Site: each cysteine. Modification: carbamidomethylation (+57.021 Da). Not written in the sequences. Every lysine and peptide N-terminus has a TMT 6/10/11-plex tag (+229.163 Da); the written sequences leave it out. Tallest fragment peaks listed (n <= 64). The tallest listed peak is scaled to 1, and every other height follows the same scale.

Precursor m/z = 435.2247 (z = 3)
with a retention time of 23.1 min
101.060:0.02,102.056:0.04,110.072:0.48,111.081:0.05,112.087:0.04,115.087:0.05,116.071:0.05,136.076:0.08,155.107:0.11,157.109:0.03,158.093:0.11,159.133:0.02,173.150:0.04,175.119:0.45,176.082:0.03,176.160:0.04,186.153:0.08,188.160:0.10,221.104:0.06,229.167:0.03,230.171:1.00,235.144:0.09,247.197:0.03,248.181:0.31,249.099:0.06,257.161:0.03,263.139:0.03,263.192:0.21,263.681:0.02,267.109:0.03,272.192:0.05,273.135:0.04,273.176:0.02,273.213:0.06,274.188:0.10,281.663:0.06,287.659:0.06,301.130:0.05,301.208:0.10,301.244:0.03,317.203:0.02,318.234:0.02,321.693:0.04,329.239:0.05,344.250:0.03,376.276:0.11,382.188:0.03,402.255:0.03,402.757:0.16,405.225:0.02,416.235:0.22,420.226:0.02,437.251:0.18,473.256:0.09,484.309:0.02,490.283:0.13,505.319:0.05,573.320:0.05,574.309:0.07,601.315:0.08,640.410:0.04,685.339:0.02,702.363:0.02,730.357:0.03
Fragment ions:
175.119,y1 +R
274.188,y2 +V
437.251,y3 +Y
574.309,y4 +H
287.659,y4^2
301.208,b1 +A
416.235,b2 +D
473.256,b3 +G
601.315,b4 +Q
730.357,b5 +E
157.109,y1-H2O
158.093,y1-NH3
257.161,y2-NH3
420.226,y3-NH3
685.339,y5-H2O
273.213,a1
573.320,a4
702.363,a5
102.056,E immonium
110.072,H immonium
112.087,R-NH3 immonium
136.076,Y immonium
230.171,whole tag
Leading candidate: ADGQEHYVR
Estimated probability: 0.99
PTMs: only the fixed ones
Elemental formula: C53[13C]4H87N16[15N]O18
Mass error: +0.2 ppm
Explained intensity: 58%
Taxon: Emiliania huxleyi
Residues whose order the peaks leave open: none

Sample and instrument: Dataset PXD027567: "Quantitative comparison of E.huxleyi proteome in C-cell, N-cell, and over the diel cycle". Sample source (organism): Emiliania huxleyi. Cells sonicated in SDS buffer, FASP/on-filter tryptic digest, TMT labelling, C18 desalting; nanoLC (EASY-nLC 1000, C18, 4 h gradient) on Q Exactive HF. Proteins were proteolysed with trypsin. Spectra were recorded on Q Exactive HF using HCD fragmentation.